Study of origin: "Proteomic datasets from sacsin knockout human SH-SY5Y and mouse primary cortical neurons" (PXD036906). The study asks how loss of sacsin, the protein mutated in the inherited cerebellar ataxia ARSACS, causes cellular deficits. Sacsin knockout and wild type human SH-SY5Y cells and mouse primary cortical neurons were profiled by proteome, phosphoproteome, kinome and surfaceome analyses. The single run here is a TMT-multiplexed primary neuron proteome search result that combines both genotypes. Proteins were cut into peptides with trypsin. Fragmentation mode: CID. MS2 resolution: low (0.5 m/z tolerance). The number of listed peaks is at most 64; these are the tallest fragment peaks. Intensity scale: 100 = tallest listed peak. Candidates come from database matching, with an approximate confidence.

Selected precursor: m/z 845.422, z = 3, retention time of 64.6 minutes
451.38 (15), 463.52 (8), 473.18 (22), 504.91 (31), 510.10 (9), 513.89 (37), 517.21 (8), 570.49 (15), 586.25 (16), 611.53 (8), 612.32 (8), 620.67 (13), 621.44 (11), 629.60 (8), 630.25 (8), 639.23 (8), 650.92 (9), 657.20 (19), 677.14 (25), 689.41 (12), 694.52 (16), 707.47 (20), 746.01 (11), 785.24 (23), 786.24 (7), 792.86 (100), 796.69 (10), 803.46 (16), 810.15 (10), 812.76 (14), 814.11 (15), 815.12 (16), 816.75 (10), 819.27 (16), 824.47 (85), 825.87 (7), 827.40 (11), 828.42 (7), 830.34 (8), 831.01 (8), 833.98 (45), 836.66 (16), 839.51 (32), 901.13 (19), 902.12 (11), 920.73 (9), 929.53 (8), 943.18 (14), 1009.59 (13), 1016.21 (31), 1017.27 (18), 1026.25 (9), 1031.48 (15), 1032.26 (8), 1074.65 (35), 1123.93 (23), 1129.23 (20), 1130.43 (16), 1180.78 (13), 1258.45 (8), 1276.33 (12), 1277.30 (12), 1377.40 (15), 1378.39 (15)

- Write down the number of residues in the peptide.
  It has 21 residues.

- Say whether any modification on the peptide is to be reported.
  Yes, record a TMT 6/10/11-plex tag on the N-terminus and carbamidomethylation on C17.

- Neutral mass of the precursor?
  That works out to 2533.244 Da: (m/z − 1.00728) × 3.

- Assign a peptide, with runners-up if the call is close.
  (tmt)-GADIAQGTTLTFLDSHC(cam)EVNR [0.99]

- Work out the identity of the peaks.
  prec-H2O+++ (839.51); y8+ (1016.21); y5+ (677.14); b6+ (785.24); b3+ (473.18); y9+ (1129.23); y7+ (901.13); b5+ (657.20); y8+ M+1 (1017.27); b4+ (586.25); y9+ M+1 (1130.43); y6+ (814.11); y11+ M+1 (1378.39); y18++ (1031.48); y11+ (1377.40); b8+ (943.18); b17++ (1009.59); b20++ (1180.78); y11++ (689.41); y10+ (1276.33); y12++ (746.01); y7+ M+1 (902.12); y13++ (796.69); b5-H2O+ or y10++ (639.23); b16++ (929.53); y4+ (517.21); b6+ M+1 (786.24)

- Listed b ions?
  b3, b4, b5, b6, b8, b16, b17 and b20.